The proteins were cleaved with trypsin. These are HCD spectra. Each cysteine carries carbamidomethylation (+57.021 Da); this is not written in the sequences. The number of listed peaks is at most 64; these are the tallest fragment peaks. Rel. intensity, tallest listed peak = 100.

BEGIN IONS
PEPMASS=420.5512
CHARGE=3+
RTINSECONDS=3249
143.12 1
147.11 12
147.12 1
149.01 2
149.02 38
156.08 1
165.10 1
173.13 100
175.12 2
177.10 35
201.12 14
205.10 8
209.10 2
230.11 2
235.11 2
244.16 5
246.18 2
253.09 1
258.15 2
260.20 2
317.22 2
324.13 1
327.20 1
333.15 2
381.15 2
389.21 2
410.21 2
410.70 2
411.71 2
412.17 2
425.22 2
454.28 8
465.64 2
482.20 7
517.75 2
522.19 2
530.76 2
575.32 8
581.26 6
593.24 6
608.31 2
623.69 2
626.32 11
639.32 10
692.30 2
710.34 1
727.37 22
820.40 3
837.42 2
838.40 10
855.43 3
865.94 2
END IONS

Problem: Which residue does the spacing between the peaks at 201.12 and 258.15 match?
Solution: The residue matching the gap of 57.03 is glycine (G), residue mass 57.02.

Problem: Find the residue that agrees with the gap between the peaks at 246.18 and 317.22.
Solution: The step is 71.04; alanine (A) has residue mass 71.04 and matches it.

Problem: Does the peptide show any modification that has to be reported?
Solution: No, none to report.

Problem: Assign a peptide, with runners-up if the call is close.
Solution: SLGFQTGDHAVK (0.99)

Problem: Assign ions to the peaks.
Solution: y_1 147.11, a_2 173.13, int GF-CO 177.10, b_2 201.12, int GF 205.10, int HA 209.10, int QT 230.11, y_2 246.18, int DH 253.09, b_3 258.15, y_3 317.22, int DHA 324.13, int GFQ 333.15, int GDHA 381.15, y_4 454.28, y_6-H2O 608.31, y_6 626.32, y_7-NH3 710.34, y_7 727.37, y_8-H2O 837.42, y_8-NH3 838.40, y_8 855.43

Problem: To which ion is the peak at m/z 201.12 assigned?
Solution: At m/z 201.12: b_2, corresponding to the first 2 residues (SL), charge 1+.